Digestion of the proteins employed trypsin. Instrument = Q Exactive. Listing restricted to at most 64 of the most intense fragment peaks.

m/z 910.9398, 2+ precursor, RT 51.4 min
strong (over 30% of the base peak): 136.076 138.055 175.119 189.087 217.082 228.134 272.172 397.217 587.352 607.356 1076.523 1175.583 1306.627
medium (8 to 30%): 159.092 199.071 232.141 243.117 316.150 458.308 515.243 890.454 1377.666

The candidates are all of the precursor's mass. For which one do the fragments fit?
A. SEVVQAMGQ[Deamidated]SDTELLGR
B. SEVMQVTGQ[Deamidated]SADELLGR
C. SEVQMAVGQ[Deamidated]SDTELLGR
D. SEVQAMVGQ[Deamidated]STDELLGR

D fits best. For the b and y ions, the match counts are 8 for A, 6 for B, 10 for C and 12 for D.

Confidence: 98%
Peak annotations: 175.119 is y1, 189.087 is a2, 199.071 is b2-H2O, 217.082 is b2, 228.134 is int(VQ), 232.141 is y2, 316.150 is b3, 458.308 is y4, 515.243 is b5, 587.352 is y5, 890.454 is y8, 1076.523 is y10, 1175.583 is y11, 1306.627 is y12, 1377.666 is y13